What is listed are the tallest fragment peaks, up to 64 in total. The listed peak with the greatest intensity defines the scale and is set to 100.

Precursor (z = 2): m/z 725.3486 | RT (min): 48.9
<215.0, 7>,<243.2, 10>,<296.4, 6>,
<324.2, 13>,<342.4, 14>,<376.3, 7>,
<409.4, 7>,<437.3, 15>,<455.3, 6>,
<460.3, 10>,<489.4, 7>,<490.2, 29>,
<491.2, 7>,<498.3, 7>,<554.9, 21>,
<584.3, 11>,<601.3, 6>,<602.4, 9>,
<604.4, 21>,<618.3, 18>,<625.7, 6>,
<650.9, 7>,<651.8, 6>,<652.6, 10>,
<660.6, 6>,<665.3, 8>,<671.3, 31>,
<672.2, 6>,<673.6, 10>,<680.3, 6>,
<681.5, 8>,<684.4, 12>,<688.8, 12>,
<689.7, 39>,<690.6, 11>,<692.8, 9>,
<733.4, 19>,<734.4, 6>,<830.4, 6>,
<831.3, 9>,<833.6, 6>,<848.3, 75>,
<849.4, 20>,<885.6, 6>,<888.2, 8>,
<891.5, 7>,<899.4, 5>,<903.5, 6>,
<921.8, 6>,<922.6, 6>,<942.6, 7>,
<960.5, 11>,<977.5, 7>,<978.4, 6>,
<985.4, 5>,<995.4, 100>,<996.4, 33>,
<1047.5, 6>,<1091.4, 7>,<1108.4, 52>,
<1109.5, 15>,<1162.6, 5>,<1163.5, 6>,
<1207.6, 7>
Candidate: ELVLFDDQSNNR 99%
PTMs: none | Elemental formula: C61H96N18O23 | Mass error: -4.8 ppm | Explained intensity: 65% | Cleavages seen: 8 of 11 | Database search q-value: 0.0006 | Protein: Glycosyltransferase 61 catalytic domain-containing protein (PP_3440, Q88HC0) | Position in protein: 211-222 | Organism: Pseudomonas putida | Neutral mass: 1448.683 Da | Order taken from the database: E1-L2, N10-R12
Annotated peaks:
243.2	b2
324.2	b3-H2O
342.4	b3
437.3	b4-H2O
455.3	b4
490.2	y4
491.2	y4 iso1
498.3	y8++
554.9	y9++
584.3	b5-H2O
601.3	y5-NH3
602.4	b5
604.4	y10++
618.3	y5
733.4	y6
734.4	y6 iso1
830.4	y7-H2O
831.3	y7-NH3
848.3	y7
849.4	y7 iso1
942.6	b8-H2O
960.5	b8
977.5	y8-H2O
995.4	y8
996.4	y8 iso1
1047.5	b9
1091.4	y9-NH3
1108.4	y9
1109.5	y9 iso1
1207.6	y10

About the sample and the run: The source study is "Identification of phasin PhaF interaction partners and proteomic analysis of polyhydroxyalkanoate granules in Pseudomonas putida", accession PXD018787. Derived from Pseudomonas putida KT2440. Conditions of this sample: strain: KT2440; material: PHA granules; medium: M63 nitrogen-limited minimal medium with 15 mM sodium octanoate; time: 24 hours; extract: sucrose gradient granule isolation. enzyme=trypsin. Instrument = LTQ Orbitrap Velos; fragmentation = CID. The fragment scans are low resolution (about ±0.5 m/z).